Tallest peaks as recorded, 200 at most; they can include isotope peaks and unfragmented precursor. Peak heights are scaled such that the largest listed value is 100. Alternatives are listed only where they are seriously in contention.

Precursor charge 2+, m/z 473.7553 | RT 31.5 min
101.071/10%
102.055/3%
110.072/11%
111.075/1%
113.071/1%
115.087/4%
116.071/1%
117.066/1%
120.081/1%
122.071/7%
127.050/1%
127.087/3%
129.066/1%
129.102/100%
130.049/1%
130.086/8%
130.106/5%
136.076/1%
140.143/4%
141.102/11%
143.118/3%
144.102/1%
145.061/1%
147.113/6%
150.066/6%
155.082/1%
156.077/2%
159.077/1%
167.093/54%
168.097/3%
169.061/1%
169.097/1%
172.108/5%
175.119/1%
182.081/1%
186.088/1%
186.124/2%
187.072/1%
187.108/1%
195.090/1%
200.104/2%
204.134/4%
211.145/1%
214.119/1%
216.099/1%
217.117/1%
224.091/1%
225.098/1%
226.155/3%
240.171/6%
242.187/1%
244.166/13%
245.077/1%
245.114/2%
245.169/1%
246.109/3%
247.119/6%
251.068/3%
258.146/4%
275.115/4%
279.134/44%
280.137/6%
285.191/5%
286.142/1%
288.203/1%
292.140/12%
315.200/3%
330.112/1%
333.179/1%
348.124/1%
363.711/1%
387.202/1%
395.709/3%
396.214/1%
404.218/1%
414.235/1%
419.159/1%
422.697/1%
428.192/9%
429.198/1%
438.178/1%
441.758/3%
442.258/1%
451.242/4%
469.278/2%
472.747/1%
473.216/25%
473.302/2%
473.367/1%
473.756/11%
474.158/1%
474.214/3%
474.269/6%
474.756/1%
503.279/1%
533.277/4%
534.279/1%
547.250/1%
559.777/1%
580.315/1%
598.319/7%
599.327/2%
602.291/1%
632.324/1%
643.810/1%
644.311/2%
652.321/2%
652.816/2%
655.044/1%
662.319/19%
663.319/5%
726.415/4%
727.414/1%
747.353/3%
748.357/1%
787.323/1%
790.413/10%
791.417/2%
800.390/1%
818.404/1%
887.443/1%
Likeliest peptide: (+57.02)-VKEAM(+15.99)APK
Estimated confidence: probable, 90%
Modifications: carbamidomethylation on the N-terminus and oxidation on M5
Elemental formula: C40H71N11O13S
Calculated mass: 945.4954 Da
Share of listed intensity explained: 45%
Cleavages seen: 6 of 7
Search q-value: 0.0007
Source protein: Beta-casein (CSN2, P02666)
Observed mass: 945.496 Da
Residues the ladder does not order: A4-M5
Fragment ions: 102.06 immonium E | 129.10 a1 | 130.09 y1-NH3 | 130.11 a1 M+1 | 141.10 internal AP-CO | 147.11 y1 | 169.10 internal AP | 226.16 y2-H2O | 244.17 y2 | 245.17 y2 M+1 | 258.15 internal KE | 285.19 b2 | 315.20 y3 | 330.11 internal EAM(+15.99)-H2O | 348.12 internal EAM(+15.99) | 363.71 y7-CH4SO 2+ | 387.20 y7-NH3 2+ | 395.71 y7 2+ | 396.21 y7 2+ M+1 | 414.24 b3 | 419.16 internal EAM(+15.99)A | 441.76 prec-CH4SO 2+ | 442.26 prec-CH4SO 2+ M+1 | 469.28 y5-CH4SO | 473.76 prec 2+ | 533.28 y5 | 534.28 y5 M+1 | 598.32 y6-CH4SO | 599.33 y6-CH4SO M+1 | 644.31 y6-H2O | 662.32 y6 | 663.32 y6 M+1 | 726.42 y7-CH4SO | 727.41 y7-CH4SO M+1 | 790.41 y7 | 791.42 y7 M+1 | 800.39 b7

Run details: Sample organism: Homo sapiens. Experimental condition: material: skin stratum corneum (tape strip); clinical group: actinic keratosis lesion. The sample was digested using trypsin. Instrument: Q Exactive (fragmentation by HCD).